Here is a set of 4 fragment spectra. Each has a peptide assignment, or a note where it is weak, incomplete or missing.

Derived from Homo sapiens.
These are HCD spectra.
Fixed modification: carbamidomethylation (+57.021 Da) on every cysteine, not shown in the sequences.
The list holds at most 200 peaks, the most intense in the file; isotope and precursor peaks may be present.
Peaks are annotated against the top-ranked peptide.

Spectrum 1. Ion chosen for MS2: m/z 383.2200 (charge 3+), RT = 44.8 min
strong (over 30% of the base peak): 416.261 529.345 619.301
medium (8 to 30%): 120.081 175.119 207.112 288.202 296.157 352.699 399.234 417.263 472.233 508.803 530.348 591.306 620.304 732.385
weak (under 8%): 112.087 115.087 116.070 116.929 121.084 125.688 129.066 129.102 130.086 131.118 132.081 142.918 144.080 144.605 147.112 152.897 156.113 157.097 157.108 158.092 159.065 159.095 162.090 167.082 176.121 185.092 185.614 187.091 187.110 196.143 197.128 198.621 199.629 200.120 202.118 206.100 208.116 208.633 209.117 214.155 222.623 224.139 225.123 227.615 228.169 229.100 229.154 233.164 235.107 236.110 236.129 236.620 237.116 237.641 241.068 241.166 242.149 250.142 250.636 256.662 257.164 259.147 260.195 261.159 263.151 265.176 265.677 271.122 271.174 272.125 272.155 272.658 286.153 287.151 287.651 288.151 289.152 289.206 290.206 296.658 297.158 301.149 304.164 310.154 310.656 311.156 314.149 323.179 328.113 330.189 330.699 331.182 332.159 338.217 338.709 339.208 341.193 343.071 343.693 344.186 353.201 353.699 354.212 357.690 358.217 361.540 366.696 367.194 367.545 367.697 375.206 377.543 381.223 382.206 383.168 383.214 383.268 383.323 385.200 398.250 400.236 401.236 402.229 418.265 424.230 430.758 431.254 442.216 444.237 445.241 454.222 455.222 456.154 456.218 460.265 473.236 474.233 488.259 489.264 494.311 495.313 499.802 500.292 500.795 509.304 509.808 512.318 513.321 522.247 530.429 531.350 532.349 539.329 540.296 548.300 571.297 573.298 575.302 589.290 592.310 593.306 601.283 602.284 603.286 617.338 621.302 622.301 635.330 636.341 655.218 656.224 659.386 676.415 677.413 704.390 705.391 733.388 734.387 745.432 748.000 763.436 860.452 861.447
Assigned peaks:
- 416.26: y3
- 619.30: b5
- 529.35: y4
- 288.20: y2
- 472.23: b4
- 591.31: a5
- 120.08: immonium F
- 620.30: b5 isotope
- 399.23: y3-NH3
- 530.35: y4 isotope
- 417.26: y3 isotope
- 207.11: internal SF-CO
- 175.12: y1
- 732.39: b6
- 508.80: y8++
- 454.22: b4-H2O
- 366.70: b6++
- 288.15: b2
- 271.12: b2-NH3
- 265.18: y4++
- 398.25: y3-H2O
- 512.32: y4-NH3
- 621.30: b5 2nd isotope
- 592.31: a5 isotope
- 310.15: b5++
- 531.35: y4 2nd isotope
- 704.39: a6
- 235.11: internal SF
- 676.42: y5
- 473.24: b4 isotope
- 509.30: y8++ isotope
- 158.09: y1-NH3
- 733.39: b6 isotope
- 208.12: internal SF-CO isotope
- 242.15: internal LQ
- 289.21: y2 isotope
- 400.24: y3-NH3 isotope
- 271.17: y2-NH3
- 256.66: y4-NH3++
- 444.24: a4
- 418.27: y3 2nd isotope
- 367.19: b6++ isotope
- 500.29: y8-NH3++
- 200.12: y3-NH3++
- 233.16: internal FL-CO
- 121.08: immonium F isotope
- 208.63: y3++
- 265.68: y4++ isotope
- 455.22: b4-H2O isotope
- 310.66: b5++ isotope
- 513.32: y4-NH3 isotope
- 185.09: internal PS
- 677.41: y5 isotope
- 214.16: internal LQ-CO
- 157.10: internal PS-CO
- 734.39: b6 2nd isotope
- 622.30: b5 3rd isotope
- 573.30: internal PSFLQ
- 301.15: b5-H2O++
- 367.70: b6++ 2nd isotope
- 509.81: y8++ 2nd isotope
- 176.12: y1 isotope
- 383.21: prec+++
- 705.39: a6 isotope
- 236.62: b4++
- 445.24: internal PSFL
- 338.71: y5++
- 289.15: b2 isotope
- 272.13: b2-NH3 isotope
- 236.11: internal SF isotope
- 112.09: immonium R-NH3
- 227.62: b4-H2O++
- 339.21: y5++ isotope
- 257.16: y4-NH3++ isotope
- 401.24: y3-NH3 2nd isotope
- 659.39: y5-NH3
- 314.15: internal PSF-H2O
- 500.80: y8-NH3++ isotope
- 488.26: internal RPSF
- 261.16: internal FL
- 332.16: internal PSF
- 745.43: y6-H2O
- 377.54: prec-NH3+++
- 532.35: y4 3rd isotope
- 385.20: b3
- 499.80: y8-H2O++
- 357.69: b6-H2O++
- 311.16: b5++ 2nd isotope
- 341.19: internal RPS
- 489.26: internal RPSF isotope
- 157.11: y1-H2O
- 209.12: internal SF-CO 2nd isotope
- 144.61: y2++
- 290.21: y2 2nd isotope
- 167.08: internal PS-H2O
- 159.10: y1-NH3 isotope
- 237.12: internal SF 2nd isotope
Best match: MRPSFLQLR (prob. 90%)
Monoisotopic mass: 1146.6332 Da
Protein's organism: Homo sapiens

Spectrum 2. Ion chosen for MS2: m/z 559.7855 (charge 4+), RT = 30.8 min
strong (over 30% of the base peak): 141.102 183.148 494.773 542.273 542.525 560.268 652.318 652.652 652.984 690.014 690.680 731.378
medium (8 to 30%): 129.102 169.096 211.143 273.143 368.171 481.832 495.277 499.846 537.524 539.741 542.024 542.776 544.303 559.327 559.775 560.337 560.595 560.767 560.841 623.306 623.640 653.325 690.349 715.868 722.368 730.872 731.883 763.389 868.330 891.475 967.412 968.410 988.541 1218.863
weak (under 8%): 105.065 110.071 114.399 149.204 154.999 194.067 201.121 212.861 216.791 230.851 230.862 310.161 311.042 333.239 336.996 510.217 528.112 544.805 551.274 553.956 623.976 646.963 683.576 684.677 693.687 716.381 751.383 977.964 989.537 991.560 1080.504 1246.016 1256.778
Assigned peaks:
- 652.65: y19+++ isotope
- 652.32: y19+++
- 542.27: y21++++ isotope
- 652.98: y19+++ 2nd isotope
- 690.01: y20+++
- 494.77: y9++
- 141.10: a2
- 542.53: y21++++ 2nd isotope
- 690.68: y20+++ 2nd isotope
- 690.35: y20+++ isotope
- 542.02: y21++++
- 495.28: y9++ isotope
- 169.10: b2
- 988.54: y9
- 129.10: y1-H2O
- 763.39: y7
- 542.78: y21++++ 3rd isotope
- 623.64: y18+++ isotope
- 623.31: y18+++
- 891.48: y8
- 715.87: y13++
- 368.17: b8++
- 722.37: y21+++
- 544.30: y10++
- 989.54: y9 isotope
- 977.96: y19++
- 751.38: y14++
- 110.07: immonium H
- 623.98: y18+++ 2nd isotope
- 544.81: y10++ isotope
Best match: APISGGDHAEVDVPKSQQATTK (prob. 90%)
Monoisotopic mass: 2235.1131 Da
Protein's organism: Homo sapiens

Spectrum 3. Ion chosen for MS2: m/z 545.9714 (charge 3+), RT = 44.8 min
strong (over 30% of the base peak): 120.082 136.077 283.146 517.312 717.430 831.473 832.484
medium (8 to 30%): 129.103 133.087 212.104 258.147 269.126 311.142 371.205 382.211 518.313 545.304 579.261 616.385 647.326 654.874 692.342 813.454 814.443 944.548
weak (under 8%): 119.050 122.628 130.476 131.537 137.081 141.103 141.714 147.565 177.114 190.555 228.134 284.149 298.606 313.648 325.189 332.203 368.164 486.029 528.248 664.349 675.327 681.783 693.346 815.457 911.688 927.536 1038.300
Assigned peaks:
- 136.08: immonium Y
- 283.15: a2
- 120.08: immonium F
- 692.34: b6
- 579.26: b5
- 269.13: internal GPN
- 382.21: internal GPNL
- 654.87: y12-NH3++
- 311.14: b2
- 664.35: a6
- 325.19: internal PNL
- 927.54: y8-NH3
- 693.35: b6 isotope
- 368.16: b3
- 284.15: a2 isotope
- 137.08: immonium Y isotope
Best match: YFGPNLLNTVKQ[Deamidated]KL (prob. 25%); else YFGPNLLN[Deamidated]TVKQKL (prob. 20%); else YFGPNLLNTVKQKL at M+1 (prob. 20%)

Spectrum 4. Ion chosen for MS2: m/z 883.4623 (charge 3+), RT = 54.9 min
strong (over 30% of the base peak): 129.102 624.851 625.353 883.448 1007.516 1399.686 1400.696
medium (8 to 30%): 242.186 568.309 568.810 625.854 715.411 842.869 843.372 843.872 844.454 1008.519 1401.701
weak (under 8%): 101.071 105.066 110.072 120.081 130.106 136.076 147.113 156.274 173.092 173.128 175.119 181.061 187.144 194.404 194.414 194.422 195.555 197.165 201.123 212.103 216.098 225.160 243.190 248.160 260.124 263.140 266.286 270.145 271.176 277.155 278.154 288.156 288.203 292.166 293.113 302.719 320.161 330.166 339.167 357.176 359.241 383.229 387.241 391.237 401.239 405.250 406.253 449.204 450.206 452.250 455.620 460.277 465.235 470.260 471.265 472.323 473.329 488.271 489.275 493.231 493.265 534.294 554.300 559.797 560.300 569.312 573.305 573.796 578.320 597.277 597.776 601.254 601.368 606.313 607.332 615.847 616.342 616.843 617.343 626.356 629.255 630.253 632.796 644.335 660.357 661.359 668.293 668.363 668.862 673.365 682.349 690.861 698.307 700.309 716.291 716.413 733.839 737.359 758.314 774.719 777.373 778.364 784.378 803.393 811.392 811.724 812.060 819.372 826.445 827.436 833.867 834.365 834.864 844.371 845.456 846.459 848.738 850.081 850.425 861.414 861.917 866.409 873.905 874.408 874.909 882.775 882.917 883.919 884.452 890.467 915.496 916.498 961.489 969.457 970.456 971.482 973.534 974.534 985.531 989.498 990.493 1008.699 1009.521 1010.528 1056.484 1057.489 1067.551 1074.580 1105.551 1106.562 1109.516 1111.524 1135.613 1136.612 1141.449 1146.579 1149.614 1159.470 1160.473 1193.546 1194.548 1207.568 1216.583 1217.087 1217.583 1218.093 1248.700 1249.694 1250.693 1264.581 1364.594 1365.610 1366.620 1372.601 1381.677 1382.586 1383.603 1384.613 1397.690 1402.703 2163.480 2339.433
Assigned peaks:
- 624.85: y10++
- 625.35: y10++ isotope
- 1007.52: y8
- 1008.52: y8 isotope
- 625.85: y10++ 2nd isotope
- 568.31: y9++
- 242.19: internal LK
- 844.45: y7
- 568.81: y9++ isotope
- 715.41: y6
- 1009.52: y8 2nd isotope
- 175.12: y1
- 845.46: y7 isotope
- 626.36: y10++ 3rd isotope
- 405.25: internal LKY
- 472.32: y4
- 136.08: immonium Y
- 716.41: y6 isotope
- 569.31: y9++ 2nd isotope
- 359.24: y3
- 1249.69: y10 isotope
- 1248.70: y10
- 243.19: internal LK isotope
- 616.34: y10-NH3++
- 601.37: y5
- 616.84: y10-NH3++ isotope
- 559.80: y9-NH3++
- 615.85: y10-H2O++
- 357.18: a3
- 288.20: y2
- 534.29: internal LKYE
- 1010.53: y8 3rd isotope
- 1135.61: y9
- 846.46: y7 2nd isotope
- 560.30: y9-NH3++ isotope
- 293.11: internal YE
- 826.45: y7-H2O
- 990.49: y8-NH3
- 1250.69: y10 2nd isotope
- 989.50: y8-H2O
- 617.34: y10-NH3++ 2nd isotope
- 1136.61: y9 isotope
- 406.25: internal LKY isotope
- 292.17: internal KY
- 271.18: y2-NH3
- 473.33: y4 isotope
- 120.08: immonium F
Best match: [Acetyl]-IDNARLAADDFRLKYENELALR (prob. 90%)
Monoisotopic mass: 2647.3718 Da